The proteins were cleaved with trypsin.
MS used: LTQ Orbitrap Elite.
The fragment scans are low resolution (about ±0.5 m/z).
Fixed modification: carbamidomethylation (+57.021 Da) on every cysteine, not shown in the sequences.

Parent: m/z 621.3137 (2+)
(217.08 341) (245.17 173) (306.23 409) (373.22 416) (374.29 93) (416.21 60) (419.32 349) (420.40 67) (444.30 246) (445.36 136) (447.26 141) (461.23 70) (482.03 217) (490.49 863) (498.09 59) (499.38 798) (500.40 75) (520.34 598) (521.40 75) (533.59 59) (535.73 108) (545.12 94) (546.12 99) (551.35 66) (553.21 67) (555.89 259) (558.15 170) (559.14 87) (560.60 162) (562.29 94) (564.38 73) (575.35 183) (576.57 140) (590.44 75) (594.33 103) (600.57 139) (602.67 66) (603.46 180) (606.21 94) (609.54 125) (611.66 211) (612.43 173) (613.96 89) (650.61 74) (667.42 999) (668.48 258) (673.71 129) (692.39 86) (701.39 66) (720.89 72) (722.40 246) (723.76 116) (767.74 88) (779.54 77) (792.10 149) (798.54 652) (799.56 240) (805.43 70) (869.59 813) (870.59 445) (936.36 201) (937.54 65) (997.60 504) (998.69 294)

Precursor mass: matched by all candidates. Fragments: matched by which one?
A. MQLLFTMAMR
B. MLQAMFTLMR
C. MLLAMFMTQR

B. A count of matched b and y ions gives 6 for A, 15 for B and 6 for C.

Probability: 99%
Interpreted peaks:
306.23,y2
419.32,y3
520.34,y4
667.42,y5
798.54,y6
869.59,y7
997.60,y8
499.38,y8^2+
555.89,y9^2+
245.17,b2
373.22,b3
444.30,b4
575.35,b5
722.40,b6
805.43,b7-H2O
217.08,a2
416.21,a4
374.29,b3 13C
420.40,y3 13C
521.40,y4 13C
668.48,y5 13C
799.56,y6 13C
870.59,y7 13C
998.69,y8 13C